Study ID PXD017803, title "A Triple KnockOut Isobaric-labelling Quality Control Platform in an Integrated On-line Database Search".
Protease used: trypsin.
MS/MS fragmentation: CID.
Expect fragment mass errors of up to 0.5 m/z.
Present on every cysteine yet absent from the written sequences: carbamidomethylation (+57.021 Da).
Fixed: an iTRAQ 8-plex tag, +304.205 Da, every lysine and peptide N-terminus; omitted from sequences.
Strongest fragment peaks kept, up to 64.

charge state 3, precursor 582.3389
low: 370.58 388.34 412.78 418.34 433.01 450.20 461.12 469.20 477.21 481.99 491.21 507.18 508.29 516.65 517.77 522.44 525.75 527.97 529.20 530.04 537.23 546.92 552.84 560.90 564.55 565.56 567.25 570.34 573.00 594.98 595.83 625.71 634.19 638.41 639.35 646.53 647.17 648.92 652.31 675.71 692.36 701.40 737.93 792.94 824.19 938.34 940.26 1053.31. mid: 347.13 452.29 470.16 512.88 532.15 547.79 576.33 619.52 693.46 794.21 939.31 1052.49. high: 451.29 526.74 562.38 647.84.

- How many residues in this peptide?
  The peptide is 10 residues long.

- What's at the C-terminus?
  The residue is lysine (K).

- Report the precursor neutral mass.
  1743.995 Da; that is (m/z − 1.00728) times 3.

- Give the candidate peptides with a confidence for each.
  STTVMDILEK [confident, 99%]

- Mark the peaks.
  y1: 451.29
y1 isotope: 452.29
b6(2+): 470.16
y6(2+) or b7(2+): 526.74
y2-18: 562.38
b9(2+): 647.84
y3 or b4: 693.46
b6: 939.31
b6 isotope: 940.26

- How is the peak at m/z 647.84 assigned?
  The m/z 647.84 peak is b9(2+), meaning the first 9 residues (STTVMDILE), charge 2+.

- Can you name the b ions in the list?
  b6 and b9.

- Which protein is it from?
  Dimethyladenosine transferase (DIM1, P41819), residues 244 to 253.